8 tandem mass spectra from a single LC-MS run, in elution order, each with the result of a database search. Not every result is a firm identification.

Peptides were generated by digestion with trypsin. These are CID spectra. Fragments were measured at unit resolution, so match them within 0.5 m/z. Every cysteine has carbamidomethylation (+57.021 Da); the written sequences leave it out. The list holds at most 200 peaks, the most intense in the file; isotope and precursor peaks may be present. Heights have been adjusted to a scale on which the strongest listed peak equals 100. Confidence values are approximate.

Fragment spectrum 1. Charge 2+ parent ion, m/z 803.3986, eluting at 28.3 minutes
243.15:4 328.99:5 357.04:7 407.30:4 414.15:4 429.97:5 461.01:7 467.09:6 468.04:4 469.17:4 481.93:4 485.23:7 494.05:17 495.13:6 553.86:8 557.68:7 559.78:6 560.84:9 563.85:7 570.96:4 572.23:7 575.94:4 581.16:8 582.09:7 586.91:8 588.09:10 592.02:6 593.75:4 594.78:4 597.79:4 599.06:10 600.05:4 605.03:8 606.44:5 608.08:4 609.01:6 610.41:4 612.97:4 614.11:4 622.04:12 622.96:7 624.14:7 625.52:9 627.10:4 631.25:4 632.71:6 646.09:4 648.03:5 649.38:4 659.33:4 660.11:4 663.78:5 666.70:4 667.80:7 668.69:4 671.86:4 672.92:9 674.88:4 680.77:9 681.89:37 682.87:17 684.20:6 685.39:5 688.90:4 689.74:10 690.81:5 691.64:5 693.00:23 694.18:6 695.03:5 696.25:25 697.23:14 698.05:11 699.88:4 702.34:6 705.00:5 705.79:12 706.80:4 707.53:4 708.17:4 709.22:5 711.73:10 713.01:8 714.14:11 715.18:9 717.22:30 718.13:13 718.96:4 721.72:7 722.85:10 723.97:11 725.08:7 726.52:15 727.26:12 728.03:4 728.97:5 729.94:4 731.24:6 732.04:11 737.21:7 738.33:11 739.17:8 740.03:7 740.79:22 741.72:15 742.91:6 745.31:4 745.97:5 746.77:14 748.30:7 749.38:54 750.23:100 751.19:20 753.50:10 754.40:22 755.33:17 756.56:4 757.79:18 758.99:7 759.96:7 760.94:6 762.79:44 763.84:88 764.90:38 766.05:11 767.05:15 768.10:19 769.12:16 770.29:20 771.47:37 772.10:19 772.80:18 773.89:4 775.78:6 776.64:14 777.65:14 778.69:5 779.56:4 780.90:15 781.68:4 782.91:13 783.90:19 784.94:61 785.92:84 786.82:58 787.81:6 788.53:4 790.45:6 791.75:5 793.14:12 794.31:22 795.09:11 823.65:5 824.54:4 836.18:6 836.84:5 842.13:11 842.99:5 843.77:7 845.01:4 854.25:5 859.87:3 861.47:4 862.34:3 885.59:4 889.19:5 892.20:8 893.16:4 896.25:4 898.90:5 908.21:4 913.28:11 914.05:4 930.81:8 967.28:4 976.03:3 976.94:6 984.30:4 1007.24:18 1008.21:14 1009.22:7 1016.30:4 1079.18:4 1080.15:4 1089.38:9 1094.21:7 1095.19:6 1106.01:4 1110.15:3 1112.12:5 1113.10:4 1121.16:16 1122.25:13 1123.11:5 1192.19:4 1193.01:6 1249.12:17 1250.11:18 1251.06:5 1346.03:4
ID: ATAIGANN(+0.98)QAAQSM(+15.99)LK (prob. 0.95)
Modified residues: deamidation on N8 and oxidation on M14; Elemental formula: C65H112N20O25S; Measured neutral mass: 1604.783 Da
Fragment assignments: [(328.99, "a(4)"), (357.04, "b(4)"), (414.15, "b(5)"), (467.09, "b(6)-H2O"), (485.23, "b(6)"), (494.05, "y(4)"), (495.13, "y(4) isotope"), (581.16, "b(7)-H2O"), (599.06, "b(7)"), (600.05, "b(7) isotope"), (622.04, "y(5)"), (622.96, "y(5) isotope"), (681.89, "y(13)++"), (693.00, "y(6)"), (694.18, "y(6) isotope"), (696.25, "b(8)-H2O"), (697.23, "b(8)-H2O isotope"), (714.14, "b(8)"), (717.22, "y(14)++"), (794.31, "precursor-H2O++"), (842.13, "b(9)"), (842.99, "b(9) isotope"), (896.25, "b(10)-NH3"), (913.28, "b(10)"), (967.28, "b(11)-NH3"), (984.30, "b(11)"), (1007.24, "y(9)"), (1008.21, "y(9) isotope"), (1121.16, "y(10)"), (1122.25, "y(10) isotope")]

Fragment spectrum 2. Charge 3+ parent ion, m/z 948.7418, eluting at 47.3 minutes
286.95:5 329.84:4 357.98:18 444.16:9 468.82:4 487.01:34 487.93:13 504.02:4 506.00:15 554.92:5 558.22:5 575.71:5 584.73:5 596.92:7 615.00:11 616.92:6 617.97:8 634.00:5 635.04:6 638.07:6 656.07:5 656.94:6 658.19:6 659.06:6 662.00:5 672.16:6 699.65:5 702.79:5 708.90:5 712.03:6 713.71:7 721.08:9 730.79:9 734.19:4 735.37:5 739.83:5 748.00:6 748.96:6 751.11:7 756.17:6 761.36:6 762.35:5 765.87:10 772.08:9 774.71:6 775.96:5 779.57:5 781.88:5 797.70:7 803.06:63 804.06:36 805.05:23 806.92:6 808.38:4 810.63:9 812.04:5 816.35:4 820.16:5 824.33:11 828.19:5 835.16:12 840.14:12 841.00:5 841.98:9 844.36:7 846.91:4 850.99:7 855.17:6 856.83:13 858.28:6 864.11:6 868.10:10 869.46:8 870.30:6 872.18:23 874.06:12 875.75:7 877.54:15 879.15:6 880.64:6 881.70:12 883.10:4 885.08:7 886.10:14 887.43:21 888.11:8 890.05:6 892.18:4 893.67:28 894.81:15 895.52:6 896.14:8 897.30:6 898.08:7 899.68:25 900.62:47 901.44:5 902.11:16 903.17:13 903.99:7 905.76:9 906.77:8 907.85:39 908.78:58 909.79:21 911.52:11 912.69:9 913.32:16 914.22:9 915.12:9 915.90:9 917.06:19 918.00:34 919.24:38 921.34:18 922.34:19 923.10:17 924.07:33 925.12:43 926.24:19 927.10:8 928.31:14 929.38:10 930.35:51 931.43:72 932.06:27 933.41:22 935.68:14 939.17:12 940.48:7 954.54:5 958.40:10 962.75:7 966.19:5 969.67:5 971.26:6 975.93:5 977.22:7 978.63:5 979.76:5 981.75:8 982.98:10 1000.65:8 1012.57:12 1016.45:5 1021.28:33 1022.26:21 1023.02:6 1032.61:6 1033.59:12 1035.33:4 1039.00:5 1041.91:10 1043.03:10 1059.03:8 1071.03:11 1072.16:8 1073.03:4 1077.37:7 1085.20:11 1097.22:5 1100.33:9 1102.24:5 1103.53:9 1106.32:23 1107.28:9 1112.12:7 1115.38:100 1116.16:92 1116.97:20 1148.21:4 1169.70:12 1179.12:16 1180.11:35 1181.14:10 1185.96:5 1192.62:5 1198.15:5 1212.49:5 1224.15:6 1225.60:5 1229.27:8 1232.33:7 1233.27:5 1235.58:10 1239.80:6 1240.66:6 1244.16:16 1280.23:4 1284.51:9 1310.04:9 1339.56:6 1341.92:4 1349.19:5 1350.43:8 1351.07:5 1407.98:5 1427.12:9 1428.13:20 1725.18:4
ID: (+27.99)-EEAEQPTEEPAAEEASSEVPAEKTEE (prob. 0.40)
Measured neutral mass: 2843.204 Da
Fragment assignments: [(286.95, "b(2)"), (357.98, "b(3)"), (487.01, "b(4)"), (487.93, "b(4) isotope"), (803.06, "y(15)++ or y(7)"), (887.43, "y(17)++"), (907.85, "b(17)++"), (1012.57, "b(19)-H2O++"), (1021.28, "b(19)++"), (1115.38, "y(21)++"), (1244.16, "y(23)++"), (1284.51, "b(24)++")]

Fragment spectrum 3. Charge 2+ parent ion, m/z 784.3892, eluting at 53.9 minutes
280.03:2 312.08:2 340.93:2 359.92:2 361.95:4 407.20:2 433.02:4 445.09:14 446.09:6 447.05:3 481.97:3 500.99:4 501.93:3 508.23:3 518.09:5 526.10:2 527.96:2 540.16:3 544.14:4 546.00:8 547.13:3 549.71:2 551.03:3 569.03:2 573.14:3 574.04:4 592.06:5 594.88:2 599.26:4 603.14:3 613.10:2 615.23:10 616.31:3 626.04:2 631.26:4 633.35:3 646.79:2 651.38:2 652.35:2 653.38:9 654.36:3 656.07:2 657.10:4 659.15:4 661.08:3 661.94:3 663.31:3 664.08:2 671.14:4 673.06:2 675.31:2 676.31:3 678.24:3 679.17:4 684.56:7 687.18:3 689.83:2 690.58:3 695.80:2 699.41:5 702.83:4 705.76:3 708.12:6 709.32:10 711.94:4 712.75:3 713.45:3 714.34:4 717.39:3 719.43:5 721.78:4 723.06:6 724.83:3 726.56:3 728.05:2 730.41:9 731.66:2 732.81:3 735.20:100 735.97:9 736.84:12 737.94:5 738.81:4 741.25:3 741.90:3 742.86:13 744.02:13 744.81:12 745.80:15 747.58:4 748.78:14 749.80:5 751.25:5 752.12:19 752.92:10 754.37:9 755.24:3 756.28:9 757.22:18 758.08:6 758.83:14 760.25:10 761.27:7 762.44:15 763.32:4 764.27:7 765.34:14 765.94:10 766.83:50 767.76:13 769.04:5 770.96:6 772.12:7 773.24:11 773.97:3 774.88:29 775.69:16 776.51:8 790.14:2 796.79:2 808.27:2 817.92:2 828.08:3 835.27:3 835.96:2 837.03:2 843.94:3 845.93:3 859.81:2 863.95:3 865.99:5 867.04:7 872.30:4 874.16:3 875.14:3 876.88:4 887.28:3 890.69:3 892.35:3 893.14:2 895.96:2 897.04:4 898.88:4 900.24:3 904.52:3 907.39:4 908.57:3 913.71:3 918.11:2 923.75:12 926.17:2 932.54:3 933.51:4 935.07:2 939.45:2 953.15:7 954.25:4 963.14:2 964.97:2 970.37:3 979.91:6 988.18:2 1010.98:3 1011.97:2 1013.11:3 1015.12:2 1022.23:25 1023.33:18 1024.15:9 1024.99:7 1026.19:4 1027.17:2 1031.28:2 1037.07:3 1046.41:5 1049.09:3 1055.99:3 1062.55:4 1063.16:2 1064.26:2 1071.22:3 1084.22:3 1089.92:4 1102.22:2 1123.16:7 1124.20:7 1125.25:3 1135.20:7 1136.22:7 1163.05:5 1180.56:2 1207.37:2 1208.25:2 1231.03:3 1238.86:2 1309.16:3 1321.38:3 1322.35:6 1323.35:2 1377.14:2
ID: M(+15.99)VDAIDEYAVGQLK (prob. 0.35)
Measured neutral mass: 1566.764 Da
Fragment assignments: [(361.95, "b(3)"), (433.02, "b(4)"), (445.09, "y(4)"), (544.14, "y(5)"), (615.23, "y(6)"), (616.31, "y(6) isotope"), (790.14, "b(7)"), (907.39, "y(8)"), (908.57, "y(8) isotope"), (1022.23, "y(9)"), (1023.33, "y(9) isotope")]

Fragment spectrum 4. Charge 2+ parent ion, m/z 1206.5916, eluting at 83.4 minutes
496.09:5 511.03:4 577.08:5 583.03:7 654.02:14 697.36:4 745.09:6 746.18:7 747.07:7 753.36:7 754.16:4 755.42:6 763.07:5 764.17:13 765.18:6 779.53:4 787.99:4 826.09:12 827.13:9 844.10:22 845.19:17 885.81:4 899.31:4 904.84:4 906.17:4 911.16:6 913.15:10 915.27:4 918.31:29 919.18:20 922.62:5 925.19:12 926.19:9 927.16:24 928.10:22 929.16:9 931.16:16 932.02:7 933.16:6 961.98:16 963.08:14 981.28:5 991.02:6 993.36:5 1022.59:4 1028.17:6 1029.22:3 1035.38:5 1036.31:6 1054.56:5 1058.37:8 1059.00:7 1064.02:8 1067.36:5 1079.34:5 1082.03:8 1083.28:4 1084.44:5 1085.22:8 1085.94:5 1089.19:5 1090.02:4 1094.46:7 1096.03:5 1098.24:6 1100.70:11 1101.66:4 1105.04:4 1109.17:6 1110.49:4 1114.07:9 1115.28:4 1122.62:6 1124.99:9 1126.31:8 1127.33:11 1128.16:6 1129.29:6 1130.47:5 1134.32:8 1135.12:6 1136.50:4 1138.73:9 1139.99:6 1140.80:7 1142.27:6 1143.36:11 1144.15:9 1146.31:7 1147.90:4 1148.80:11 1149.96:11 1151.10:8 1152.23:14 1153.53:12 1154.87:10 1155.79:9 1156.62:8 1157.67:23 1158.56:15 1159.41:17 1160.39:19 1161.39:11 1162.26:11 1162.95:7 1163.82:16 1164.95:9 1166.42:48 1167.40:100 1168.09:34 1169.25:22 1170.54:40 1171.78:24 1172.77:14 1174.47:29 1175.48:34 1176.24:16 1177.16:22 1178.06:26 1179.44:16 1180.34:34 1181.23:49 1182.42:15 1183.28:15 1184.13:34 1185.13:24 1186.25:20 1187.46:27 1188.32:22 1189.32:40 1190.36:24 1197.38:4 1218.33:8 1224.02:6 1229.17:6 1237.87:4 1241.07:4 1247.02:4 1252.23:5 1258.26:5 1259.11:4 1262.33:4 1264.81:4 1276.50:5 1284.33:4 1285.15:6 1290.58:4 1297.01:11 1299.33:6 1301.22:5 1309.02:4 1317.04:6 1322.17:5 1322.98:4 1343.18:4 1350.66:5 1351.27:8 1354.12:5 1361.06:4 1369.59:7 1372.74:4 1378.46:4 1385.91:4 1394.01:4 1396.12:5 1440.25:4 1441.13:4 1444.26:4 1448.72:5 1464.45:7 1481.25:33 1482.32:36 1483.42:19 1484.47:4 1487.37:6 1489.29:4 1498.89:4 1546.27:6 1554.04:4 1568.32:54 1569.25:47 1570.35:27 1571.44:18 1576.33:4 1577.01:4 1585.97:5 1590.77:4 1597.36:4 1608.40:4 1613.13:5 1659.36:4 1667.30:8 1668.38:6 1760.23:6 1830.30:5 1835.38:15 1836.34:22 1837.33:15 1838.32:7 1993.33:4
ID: GVADFSPAVSPSGIW(+15.99)TAVASYGEK (prob. 0.30) or GVADFSPAVSP(+15.99)SGIWTAVASYGEK (prob. 0.05)
Positional isomers that this scan does not fully resolve.
Measured neutral mass: 2411.169 Da
Fragment assignments (first sequence): [(577.08, "b(6)"), (583.03, "y(5)"), (654.02, "y(6)"), (745.09, "b(8)"), (826.09, "b(9)-H2O"), (844.10, "b(9)"), (913.15, "b(10)-H2O"), (918.31, "y(18)++"), (925.19, "y(9)"), (926.19, "y(9) isotope"), (931.16, "b(10)"), (932.02, "b(10) isotope"), (961.98, "y(19)++"), (1028.17, "b(11)"), (1029.22, "b(11) isotope"), (1109.17, "y(10)-H2O"), (1127.33, "y(10)"), (1128.16, "y(10) isotope"), (1178.06, "y(23)++"), (1481.25, "y(14)"), (1482.32, "y(14) isotope"), (1487.37, "b(15)"), (1568.32, "y(15)"), (1569.25, "y(15) isotope"), (1659.36, "b(17)")]

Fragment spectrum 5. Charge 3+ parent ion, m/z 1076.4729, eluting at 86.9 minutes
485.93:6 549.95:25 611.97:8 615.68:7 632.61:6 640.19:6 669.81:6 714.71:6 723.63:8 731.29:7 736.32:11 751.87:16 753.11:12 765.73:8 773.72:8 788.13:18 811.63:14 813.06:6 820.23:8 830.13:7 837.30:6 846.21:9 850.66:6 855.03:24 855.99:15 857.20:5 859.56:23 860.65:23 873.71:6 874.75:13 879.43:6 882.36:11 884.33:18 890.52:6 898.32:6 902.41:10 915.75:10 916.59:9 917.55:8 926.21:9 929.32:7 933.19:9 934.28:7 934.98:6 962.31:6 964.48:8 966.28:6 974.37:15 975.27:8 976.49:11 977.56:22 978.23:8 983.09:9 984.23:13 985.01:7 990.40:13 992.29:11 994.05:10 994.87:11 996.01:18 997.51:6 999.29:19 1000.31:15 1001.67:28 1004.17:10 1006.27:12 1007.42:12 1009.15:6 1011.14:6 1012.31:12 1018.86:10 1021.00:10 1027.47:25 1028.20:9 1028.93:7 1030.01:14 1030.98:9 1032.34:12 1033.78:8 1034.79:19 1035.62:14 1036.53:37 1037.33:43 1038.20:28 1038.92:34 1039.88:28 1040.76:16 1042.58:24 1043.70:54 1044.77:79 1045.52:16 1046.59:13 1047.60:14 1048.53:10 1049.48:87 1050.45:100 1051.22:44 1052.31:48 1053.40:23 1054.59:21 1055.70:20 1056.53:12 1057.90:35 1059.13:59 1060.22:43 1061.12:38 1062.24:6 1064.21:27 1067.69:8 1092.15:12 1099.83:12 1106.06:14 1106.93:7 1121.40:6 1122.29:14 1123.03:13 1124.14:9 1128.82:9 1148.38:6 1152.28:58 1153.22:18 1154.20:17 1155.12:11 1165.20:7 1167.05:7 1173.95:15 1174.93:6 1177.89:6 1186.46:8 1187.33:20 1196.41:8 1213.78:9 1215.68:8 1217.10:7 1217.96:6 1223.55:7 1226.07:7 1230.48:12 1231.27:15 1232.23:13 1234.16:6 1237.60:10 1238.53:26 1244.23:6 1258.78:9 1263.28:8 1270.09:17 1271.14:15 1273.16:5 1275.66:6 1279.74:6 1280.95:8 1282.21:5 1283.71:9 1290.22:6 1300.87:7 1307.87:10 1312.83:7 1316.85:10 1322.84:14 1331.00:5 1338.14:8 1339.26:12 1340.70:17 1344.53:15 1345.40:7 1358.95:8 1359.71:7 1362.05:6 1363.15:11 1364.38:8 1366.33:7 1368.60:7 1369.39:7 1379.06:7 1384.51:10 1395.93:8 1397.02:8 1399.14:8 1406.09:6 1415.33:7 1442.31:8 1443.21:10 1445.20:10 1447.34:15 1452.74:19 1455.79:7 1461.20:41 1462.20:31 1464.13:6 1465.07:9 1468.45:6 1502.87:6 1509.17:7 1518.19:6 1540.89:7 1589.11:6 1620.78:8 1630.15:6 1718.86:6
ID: no reliable match
Measured neutral mass: 3226.397 Da

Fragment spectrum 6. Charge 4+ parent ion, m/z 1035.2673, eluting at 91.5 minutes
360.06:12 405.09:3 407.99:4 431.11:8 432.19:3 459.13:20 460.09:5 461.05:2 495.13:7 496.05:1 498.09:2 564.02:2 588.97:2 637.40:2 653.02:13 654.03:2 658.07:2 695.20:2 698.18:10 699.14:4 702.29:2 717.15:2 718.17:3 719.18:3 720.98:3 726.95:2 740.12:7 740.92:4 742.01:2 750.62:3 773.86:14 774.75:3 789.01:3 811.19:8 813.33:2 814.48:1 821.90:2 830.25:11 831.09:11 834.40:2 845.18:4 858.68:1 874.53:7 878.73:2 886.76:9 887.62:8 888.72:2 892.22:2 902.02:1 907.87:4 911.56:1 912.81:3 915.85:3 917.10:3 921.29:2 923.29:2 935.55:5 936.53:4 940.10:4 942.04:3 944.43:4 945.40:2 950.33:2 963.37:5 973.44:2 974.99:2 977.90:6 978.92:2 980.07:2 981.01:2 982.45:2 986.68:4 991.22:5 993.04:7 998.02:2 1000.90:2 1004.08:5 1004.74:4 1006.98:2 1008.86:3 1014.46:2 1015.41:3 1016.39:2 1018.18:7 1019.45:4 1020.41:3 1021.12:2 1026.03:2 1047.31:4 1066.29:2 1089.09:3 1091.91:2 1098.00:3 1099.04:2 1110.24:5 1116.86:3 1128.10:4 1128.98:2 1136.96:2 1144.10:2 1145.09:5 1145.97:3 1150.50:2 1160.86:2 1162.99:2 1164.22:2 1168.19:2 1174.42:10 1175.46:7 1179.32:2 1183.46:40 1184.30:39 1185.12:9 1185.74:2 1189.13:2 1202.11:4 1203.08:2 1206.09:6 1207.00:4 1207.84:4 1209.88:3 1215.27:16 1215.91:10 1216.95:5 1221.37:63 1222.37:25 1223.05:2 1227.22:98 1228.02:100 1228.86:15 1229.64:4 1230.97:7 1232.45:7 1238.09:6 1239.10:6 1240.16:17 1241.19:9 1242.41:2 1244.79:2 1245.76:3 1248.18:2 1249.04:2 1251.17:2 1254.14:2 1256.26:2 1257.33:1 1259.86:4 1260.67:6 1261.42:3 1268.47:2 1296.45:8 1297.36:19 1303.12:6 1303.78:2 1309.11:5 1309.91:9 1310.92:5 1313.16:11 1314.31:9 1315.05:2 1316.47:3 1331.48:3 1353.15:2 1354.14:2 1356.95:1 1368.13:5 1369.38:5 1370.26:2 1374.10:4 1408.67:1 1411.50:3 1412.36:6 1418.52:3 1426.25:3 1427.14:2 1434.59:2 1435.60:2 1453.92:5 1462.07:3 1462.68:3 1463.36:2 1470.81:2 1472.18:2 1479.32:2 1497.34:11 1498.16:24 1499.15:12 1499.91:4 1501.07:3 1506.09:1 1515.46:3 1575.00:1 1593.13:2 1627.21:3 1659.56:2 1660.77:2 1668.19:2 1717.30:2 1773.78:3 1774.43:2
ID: VIFVPDYNVSVAELLIPASELSQHISTAGM(+15.99)EASGTSNM(+15.99)K (prob. 0.40)
Measured neutral mass: 4137.040 Da
Fragment assignments: [(360.06, "b(3)"), (407.99, "y(3)"), (459.13, "b(4)"), (460.09, "b(4) isotope"), (495.13, "y(4)"), (496.05, "y(4) isotope"), (653.02, "y(6)"), (654.03, "y(6) isotope"), (740.12, "y(7)"), (773.86, "b(14)++"), (811.19, "y(8)"), (830.25, "b(15)++"), (886.76, "b(16)++"), (1174.42, "y(23)-H2O++"), (1183.46, "y(23)++"), (1215.27, "y(12)"), (1221.37, "y(35)-H2O+++"), (1227.22, "y(35)+++"), (1240.16, "y(24)++"), (1316.47, "y(13)"), (1498.16, "b(28)++")]

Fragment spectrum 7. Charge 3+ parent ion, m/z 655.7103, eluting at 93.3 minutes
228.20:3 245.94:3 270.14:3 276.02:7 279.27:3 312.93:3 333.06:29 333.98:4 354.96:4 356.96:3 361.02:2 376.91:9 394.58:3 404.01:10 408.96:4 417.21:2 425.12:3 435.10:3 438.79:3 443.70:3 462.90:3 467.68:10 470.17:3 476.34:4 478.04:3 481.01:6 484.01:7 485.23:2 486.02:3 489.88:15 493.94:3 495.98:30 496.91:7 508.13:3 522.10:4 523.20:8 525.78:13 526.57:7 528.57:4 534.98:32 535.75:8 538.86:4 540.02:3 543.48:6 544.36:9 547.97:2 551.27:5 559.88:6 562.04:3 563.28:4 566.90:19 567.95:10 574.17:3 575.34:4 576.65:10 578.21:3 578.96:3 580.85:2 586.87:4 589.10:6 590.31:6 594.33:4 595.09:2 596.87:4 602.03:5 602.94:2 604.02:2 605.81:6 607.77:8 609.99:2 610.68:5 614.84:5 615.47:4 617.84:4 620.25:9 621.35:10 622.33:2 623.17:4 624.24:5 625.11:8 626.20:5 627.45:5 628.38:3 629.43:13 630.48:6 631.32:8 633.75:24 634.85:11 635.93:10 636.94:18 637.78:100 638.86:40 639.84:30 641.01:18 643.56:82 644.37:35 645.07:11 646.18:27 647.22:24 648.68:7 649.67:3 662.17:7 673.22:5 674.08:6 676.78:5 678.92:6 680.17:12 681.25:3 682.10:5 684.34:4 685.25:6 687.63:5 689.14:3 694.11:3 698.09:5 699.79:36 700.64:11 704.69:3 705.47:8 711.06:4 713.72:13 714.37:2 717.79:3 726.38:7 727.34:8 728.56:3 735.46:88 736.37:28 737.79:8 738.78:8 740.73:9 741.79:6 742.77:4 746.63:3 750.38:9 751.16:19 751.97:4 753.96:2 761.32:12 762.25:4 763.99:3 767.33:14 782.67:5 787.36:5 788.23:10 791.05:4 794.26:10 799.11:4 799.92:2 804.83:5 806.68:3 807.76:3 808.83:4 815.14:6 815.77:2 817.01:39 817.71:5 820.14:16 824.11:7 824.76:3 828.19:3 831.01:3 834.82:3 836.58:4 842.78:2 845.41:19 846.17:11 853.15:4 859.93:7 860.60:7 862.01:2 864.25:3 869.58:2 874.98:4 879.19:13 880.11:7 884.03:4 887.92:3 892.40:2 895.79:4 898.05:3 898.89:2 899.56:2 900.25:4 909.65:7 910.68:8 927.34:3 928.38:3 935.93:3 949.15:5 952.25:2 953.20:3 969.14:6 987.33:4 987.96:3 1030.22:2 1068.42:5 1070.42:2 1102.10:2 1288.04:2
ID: QLALLYLATVQAIAYGTR (prob. 0.90)
Modified residues: none; Elemental formula: C91H149N23O25; Measured neutral mass: 1964.109 Da
Fragment assignments: [(276.02, "y(2)"), (312.93, "b(3)"), (333.06, "y(3)"), (489.88, "y(9)++"), (495.98, "y(4)"), (496.91, "y(4) isotope"), (534.98, "b(10)-H2O++"), (566.90, "y(5) or y(11)-H2O++"), (607.77, "b(11)++"), (643.56, "b(12)++"), (680.17, "y(6)"), (681.25, "y(6) isotope"), (699.79, "b(13)++"), (713.72, "y(13)++"), (735.46, "b(14)++"), (751.16, "y(7)"), (751.97, "y(7) isotope"), (761.32, "y(14)-H2O++"), (817.01, "b(15)++"), (845.41, "b(16)++"), (879.19, "y(8)"), (880.11, "y(8) isotope"), (987.33, "b(9)")]

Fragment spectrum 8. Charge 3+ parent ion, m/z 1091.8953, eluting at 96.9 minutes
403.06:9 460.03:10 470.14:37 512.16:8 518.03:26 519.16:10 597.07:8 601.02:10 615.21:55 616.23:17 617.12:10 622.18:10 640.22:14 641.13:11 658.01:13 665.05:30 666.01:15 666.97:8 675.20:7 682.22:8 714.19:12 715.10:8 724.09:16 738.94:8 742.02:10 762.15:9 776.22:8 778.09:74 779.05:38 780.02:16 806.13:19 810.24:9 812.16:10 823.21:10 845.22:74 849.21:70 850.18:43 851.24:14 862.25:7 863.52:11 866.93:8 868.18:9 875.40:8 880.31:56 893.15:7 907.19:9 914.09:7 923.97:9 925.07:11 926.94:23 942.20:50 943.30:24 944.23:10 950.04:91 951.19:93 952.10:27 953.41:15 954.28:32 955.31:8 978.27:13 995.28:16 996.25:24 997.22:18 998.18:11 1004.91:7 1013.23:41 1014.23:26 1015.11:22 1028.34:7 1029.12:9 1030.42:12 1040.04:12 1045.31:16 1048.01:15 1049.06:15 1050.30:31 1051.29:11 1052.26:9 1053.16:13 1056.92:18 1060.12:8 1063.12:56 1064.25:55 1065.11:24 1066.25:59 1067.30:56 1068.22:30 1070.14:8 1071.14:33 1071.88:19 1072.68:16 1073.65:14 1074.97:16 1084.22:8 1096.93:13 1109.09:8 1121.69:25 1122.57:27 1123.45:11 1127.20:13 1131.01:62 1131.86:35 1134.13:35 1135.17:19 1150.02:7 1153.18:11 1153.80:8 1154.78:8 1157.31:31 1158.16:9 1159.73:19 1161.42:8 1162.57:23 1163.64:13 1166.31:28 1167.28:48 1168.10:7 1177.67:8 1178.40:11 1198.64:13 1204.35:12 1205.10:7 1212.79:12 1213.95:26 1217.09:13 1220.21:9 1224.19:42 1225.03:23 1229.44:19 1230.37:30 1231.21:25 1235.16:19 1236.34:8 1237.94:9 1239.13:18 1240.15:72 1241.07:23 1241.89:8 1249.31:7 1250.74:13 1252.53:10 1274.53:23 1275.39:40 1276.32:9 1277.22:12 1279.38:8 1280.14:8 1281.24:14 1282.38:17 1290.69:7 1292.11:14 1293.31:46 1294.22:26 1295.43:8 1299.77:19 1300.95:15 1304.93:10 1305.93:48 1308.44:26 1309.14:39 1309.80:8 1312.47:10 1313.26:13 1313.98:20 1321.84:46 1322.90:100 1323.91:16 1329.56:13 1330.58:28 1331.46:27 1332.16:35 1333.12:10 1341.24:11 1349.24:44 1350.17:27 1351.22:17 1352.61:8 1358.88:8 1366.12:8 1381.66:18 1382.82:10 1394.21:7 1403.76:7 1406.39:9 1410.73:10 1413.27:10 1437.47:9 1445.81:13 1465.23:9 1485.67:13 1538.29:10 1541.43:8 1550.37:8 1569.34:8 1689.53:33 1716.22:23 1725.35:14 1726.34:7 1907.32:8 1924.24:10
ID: TGLISSVGNLAAPVEEWTVGGTALTALM(+15.99)DVER (prob. 0.60) or TGLISSVGNLAAPVEEWTVGGTALTSLMDVER (prob. 0.25)
More than one peptide fits the precursor and some of the fragments.
Measured neutral mass: 3272.664 Da
Fragment assignments (first sequence): [(403.06, "y(3)"), (518.03, "y(4)"), (519.16, "y(4) isotope"), (658.01, "b(7)"), (665.05, "y(5)"), (666.01, "y(5) isotope"), (675.20, "y(13)++"), (778.09, "y(6)"), (779.05, "y(6) isotope"), (812.16, "b(9)-NH3"), (849.21, "y(7)"), (850.18, "y(7) isotope"), (868.18, "y(16)++"), (942.20, "b(10)"), (943.30, "b(10) isotope"), (950.04, "y(8)"), (995.28, "b(11)-H2O"), (996.25, "b(11)-NH3"), (1013.23, "b(11)"), (1014.23, "b(11) isotope"), (1063.12, "y(9)"), (1084.22, "b(12)"), (1131.01, "y(21)++"), (1134.13, "y(10)"), (1135.17, "y(10) isotope"), (1162.57, "b(24)++"), (1166.31, "y(22)++"), (1235.16, "y(11)"), (1236.34, "y(11) isotope"), (1304.93, "b(27)++"), (1308.44, "y(25)++"), (1349.24, "y(13)"), (1350.17, "y(13) isotope"), (1485.67, "b(30)++")]